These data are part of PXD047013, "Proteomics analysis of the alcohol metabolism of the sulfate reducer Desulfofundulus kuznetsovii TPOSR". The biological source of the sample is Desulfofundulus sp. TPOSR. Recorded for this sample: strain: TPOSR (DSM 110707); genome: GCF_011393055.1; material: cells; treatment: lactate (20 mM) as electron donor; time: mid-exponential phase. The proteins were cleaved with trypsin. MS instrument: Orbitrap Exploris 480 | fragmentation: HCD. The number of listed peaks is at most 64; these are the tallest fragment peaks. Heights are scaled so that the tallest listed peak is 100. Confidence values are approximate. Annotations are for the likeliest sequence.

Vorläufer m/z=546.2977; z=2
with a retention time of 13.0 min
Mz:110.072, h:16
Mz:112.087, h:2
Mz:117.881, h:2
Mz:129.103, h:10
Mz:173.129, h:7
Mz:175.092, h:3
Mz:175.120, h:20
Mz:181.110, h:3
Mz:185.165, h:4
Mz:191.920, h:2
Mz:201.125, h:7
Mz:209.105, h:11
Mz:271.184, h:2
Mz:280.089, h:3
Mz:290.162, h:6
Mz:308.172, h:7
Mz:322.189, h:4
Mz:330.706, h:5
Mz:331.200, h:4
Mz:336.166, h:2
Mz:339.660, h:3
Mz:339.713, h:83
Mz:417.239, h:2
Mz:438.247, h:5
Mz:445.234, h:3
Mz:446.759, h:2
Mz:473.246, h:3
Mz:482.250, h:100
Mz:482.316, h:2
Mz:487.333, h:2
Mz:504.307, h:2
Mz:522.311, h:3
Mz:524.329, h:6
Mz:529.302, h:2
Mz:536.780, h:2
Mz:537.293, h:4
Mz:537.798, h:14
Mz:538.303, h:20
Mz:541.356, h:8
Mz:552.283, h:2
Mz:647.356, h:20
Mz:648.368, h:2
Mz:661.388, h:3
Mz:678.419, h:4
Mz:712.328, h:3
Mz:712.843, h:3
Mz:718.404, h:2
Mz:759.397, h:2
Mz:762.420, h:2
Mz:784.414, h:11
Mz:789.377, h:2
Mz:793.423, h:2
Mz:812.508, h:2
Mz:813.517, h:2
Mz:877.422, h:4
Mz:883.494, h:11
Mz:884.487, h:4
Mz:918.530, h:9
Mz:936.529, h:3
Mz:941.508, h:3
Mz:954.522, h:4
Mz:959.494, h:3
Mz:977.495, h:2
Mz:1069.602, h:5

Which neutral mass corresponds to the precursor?
Using (m/z − 1.00728) × 2, the mass is 1090.581 Da.

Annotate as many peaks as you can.
y1 at 175.120, y2 at 322.189, y5 at 647.356, y6 at 784.414, y8 at 954.522, b2 at 209.105, b3 at 308.172, b4 at 445.234, b3-H2O at 290.162, a2 at 181.110, a4 at 417.239, precursor-H2O++ at 537.293, internal PVEF at 473.246, Imm-H at 110.072, Imm-R-NH3 at 112.087

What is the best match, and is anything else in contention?
HAVHPVEFR
Probability: 0.90